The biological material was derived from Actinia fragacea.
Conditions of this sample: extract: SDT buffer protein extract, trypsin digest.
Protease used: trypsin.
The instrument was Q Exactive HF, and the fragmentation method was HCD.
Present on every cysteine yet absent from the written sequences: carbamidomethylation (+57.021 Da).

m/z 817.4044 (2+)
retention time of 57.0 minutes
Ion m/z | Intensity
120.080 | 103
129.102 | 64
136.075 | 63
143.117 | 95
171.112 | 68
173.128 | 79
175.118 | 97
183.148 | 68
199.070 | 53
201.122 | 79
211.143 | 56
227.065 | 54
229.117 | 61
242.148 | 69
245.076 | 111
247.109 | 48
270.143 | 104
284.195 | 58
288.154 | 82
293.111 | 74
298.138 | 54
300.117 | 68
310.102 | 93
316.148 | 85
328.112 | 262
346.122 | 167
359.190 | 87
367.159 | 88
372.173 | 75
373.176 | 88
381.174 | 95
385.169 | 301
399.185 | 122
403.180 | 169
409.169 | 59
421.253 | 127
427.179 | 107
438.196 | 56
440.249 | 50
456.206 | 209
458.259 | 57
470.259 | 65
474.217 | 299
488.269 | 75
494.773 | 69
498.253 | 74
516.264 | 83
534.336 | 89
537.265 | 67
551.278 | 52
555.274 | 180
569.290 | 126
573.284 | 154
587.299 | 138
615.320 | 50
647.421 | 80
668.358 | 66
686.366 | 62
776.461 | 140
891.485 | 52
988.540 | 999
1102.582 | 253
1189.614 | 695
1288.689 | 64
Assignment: EDTVSNPDEIIFVR, confident, 99%
PTMs: none; Elemental formula: C71H112N18O26; Error: -3.2 ppm; Share of listed intensity explained: 53%; Precursor neutral mass: 1632.794 Da; Peptide ends: one end was not made by the enzyme
Peak identities:
ion	m/z
imm. F	120.080
internal TV-CO	173.128
y1	175.118
internal TV	201.122
b2-H2O	227.065
b2	245.076
internal TVS-H2O	270.143
internal TVS	288.154
internal DTV-H2O	298.138
internal DTV	316.148
b3-H2O	328.112
b3	346.122
internal DTVS	403.180
y3	421.253
b4-H2O	427.179
y8(2+)	494.773
y4	534.336
y5	647.421
y12-H2O(2+)	686.366
y6	776.461
y7	891.485
y8	988.540
y9	1102.582
y10	1189.614
y11	1288.689